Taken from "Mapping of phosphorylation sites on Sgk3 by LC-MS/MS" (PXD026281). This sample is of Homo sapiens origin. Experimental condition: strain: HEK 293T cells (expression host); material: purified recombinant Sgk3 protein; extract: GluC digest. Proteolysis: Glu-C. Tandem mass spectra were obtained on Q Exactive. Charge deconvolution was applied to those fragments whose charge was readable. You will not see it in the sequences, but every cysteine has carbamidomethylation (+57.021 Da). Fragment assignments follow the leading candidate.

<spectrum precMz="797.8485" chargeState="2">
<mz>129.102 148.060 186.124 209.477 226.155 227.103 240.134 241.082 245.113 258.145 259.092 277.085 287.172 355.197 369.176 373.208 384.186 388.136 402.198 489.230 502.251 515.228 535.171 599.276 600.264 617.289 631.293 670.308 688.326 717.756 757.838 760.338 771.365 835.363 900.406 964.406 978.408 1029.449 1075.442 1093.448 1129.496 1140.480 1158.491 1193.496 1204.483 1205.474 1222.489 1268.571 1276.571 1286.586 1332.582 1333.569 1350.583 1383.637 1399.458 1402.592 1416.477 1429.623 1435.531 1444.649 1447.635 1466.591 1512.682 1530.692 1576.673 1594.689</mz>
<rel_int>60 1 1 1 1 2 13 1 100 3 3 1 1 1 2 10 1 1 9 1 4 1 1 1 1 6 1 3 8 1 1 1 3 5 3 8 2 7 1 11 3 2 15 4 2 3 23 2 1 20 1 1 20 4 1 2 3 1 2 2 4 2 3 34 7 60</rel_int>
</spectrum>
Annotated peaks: 148.060 [y1], 245.113 [y2], 373.208 [y3], 502.251 [y4], 631.293 [y5], 760.338 [y6], 978.408 [y8], 1193.496 [y10], 1466.591 [y13], 186.124 [b2], 287.172 [b3], 402.198 [b4], 489.230 [b5], 617.289 [b6], 688.326 [b7], 835.363 [b8], 964.406 [b9], 1093.448 [b10], 1222.489 [b11], 1350.583 [b12], 1447.635 [b13], 227.103 [y2-H2O], 355.197 [y3-H2O], 1129.496 [y10-CH4SO], 1402.592 [y13-CH4SO], 384.186 [b4-H2O], 599.276 [b6-H2O], 600.264 [b6-NH3], 771.365 [b8-CH4SO], 900.406 [b9-CH4SO], 1029.449 [b10-CH4SO], 1075.442 [b10-H2O], 1158.491 [b11-CH4SO], 1204.483 [b11-H2O], 1286.586 [b12-CH4SO], 1332.582 [b12-H2O], 1333.569 [b12-NH3], 1383.637 [b13-CH4SO], 1429.623 [b13-H2O], 1594.689 [parent], 226.155 [internal KP], 240.134 [internal EK-H2O], 241.082 [internal EE-H2O], 258.145 [internal EK], 259.092 [internal EE], 277.085 [internal M(+15.99)E], 388.136 [internal EEE], 535.171 [internal M(+15.99)EEE]
Potential peptides:
1. KGTDSQAM(+15.99)EEEKPE, 99%
Monoisotopic mass: 1593.6828 Da; Precursor mass error: -0.2 ppm; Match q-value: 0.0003; Protein: Peptidyl-prolyl cis-trans isomerase FKBP5 (FKBP5, Q13451); Species: Homo sapiens; Precursor neutral mass: 1593.682 Da; Order not shown by the fragments: none